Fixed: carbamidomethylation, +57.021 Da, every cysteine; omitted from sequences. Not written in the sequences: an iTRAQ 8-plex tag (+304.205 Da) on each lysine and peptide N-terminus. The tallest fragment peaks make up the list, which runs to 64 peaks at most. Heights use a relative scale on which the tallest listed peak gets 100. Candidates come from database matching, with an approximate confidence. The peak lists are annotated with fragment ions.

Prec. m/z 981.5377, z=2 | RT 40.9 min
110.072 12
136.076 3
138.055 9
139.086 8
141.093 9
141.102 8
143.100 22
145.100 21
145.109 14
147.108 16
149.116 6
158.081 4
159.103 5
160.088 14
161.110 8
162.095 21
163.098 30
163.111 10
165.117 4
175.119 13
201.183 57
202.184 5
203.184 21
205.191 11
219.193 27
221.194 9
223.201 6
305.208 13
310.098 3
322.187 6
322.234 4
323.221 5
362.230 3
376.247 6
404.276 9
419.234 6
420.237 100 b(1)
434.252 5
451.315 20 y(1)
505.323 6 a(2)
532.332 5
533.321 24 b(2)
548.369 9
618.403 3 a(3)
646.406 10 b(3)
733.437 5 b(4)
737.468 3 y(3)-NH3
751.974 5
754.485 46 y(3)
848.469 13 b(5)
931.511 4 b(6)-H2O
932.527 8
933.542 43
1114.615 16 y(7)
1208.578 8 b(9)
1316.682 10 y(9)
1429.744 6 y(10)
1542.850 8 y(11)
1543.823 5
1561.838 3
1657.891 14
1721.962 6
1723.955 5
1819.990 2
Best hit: DIISDTSGDFRK (confidence 99%)
PTMs: only the fixed ones | Elemental formula: C71[13C]14H140N22[15N]2O28 | Calculated mass: 1961.0679 Da | Mass error: -3.6 ppm | Share of listed intensity explained: 35% | Bond coverage: 7 of 11 | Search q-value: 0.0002

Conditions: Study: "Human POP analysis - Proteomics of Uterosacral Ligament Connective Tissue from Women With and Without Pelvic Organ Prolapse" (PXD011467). The sample under study is from Homo sapiens. Recorded for this sample: material: uterosacral ligament connective tissue. Proteolytic enzyme: trypsin. Run on Q Exactive.